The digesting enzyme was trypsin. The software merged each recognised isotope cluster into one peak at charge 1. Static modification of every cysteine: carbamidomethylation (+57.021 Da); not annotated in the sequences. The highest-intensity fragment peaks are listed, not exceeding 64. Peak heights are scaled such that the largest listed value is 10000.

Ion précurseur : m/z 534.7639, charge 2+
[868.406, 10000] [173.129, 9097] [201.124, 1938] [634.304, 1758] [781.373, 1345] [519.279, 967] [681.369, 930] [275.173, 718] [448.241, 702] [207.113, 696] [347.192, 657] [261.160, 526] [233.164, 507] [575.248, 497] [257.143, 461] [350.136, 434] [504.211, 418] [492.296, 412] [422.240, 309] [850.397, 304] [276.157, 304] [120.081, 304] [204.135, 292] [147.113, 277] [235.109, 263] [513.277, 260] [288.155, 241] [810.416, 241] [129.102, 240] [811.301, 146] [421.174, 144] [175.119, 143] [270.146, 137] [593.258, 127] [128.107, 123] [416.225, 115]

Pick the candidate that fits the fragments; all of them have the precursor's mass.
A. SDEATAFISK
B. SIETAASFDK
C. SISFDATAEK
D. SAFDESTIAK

C

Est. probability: 0.99
Fragment assignments: {"y1": 147.113, "y2": 276.157, "y3": 347.192, "y4": 448.241, "y5": 519.279, "y6": 634.304, "y7": 781.373, "y8": 868.406, "b2": 201.124, "b3": 288.155, "y1-H2O": 129.102, "y8-H2O": 850.397, "b3-H2O": 270.146, "a2": 173.129, "int SF-CO": 207.113, "int SF": 235.109, "int SFD": 350.136, "int SFDA": 421.174, "imm. F": 120.081}